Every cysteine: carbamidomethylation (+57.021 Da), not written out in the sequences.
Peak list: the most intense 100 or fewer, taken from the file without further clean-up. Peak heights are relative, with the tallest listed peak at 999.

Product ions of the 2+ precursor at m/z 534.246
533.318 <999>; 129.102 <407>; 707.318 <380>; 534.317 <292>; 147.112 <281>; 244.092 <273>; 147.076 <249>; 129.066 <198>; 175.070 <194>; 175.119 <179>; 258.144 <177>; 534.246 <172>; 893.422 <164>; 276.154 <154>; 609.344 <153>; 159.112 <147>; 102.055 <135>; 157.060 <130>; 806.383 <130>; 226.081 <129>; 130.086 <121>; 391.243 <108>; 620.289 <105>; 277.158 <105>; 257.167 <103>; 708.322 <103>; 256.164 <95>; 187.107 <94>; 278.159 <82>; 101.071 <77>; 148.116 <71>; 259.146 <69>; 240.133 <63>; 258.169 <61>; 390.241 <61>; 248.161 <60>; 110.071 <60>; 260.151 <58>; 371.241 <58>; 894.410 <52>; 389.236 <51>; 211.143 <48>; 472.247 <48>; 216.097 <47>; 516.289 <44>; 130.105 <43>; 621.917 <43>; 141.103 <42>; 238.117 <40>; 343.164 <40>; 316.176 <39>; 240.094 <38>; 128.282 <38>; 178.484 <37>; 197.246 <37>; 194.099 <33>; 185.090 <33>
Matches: {"SSSVSSQEEK": 0.99}
Formula: C41H70N12O21 | Intensity explained: 52% | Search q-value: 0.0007 | Protein's organism: Homo sapiens | Order not shown by the fragments: S6-E8
Peaks accounted for: 129.10 -> y1-H2O, 707.32 -> y6, 147.11 -> y1, 244.09 -> b3-H2O, 147.08 -> a2, 175.07 -> b2, 258.14 -> y2-H2O, 534.25 -> precursor++, 893.42 -> y8, 276.15 -> y2, 159.11 -> internal-SV-CO, 102.06 -> Imm-E, 157.06 -> b2-H2O, 806.38 -> y7, 130.09 -> y1-NH3, 620.29 -> y5, 708.32 -> y6 13C, 187.11 -> internal-SV, 101.07 -> Imm-Q, 148.12 -> y1 13C, 259.15 -> y2-H2O 13C, 216.10 -> internal-SQ, 130.11 -> y1-H2O 13C, 343.16 -> b4-H2O

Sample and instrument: Sample: Homo sapiens. Anti-Flag affinity purification from Flag-TMEM216 293FT cell extracts, SDS-PAGE with Coomassie staining, band excision, trypsin digestion, nanoLC-MS/MS on Q Exactive, MASCOT search. Recorded for this sample: strain: 293FT; material: cells; genotype: Flag-TMEM216 expression; treatment: Flag pull-down, bait TMEM216; extract: anti-Flag affinity eluate, SDS-PAGE gel band. Cleavage enzyme: trypsin. The instrument in this experiment was Q Exactive; ions were fragmented by HCD.